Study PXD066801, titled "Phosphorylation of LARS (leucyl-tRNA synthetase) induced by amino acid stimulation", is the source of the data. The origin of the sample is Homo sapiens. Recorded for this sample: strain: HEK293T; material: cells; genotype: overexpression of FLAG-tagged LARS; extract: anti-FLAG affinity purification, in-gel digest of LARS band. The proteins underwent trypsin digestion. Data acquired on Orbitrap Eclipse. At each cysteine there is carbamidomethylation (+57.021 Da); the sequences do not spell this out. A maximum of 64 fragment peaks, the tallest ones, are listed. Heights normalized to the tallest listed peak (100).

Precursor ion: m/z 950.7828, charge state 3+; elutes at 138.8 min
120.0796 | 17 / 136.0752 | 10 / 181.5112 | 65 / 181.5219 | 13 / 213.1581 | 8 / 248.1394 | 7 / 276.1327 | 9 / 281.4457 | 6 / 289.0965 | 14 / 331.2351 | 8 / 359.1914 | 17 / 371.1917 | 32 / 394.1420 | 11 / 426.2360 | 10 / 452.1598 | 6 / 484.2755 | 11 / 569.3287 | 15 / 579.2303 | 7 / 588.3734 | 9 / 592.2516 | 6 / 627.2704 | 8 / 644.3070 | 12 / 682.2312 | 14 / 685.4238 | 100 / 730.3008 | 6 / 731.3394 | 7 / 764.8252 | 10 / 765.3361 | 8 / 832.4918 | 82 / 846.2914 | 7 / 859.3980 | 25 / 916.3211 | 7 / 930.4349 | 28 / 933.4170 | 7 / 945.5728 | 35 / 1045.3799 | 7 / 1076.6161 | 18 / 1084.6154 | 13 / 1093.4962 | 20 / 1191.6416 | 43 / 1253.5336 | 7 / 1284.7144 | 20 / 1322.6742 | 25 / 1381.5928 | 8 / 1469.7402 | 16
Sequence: IEQLCSGAAYCQFMDMLFPGSIALK (firm)
Monoisotopic mass: 2849.3261 Da; Precursor mass error: +0.2 ppm; Backbone bonds with an ion: 17 of 24; Species: Homo sapiens; Order not shown by the fragments: I1-Q3, G7-A8, G20-I22, A23-K25
Peak assignments: 120.0796 (immonium F), 136.0752 (immonium Y), 248.1394 (internal QF-28), 276.1327 (internal QF), 289.0965 (internal CQ), 331.2351 (y3), 371.1917 (b3), 394.1420 (internal FMD), 426.2360 (internal PGSIA), 452.1598 (internal YCQ), 484.2755 (b4), 588.3734 (y6), 644.3070 (b5), 685.4238 (y7), 731.3394 (b6), 832.4918 (y8), 859.3980 (b8), 930.4349 (b9), 945.5728 (y9), 1076.6161 (y10), 1093.4962 (b10), 1191.6416 (y11), 1253.5336 (b11), 1322.6742 (y12), 1381.5928 (b12), 1469.7402 (y13)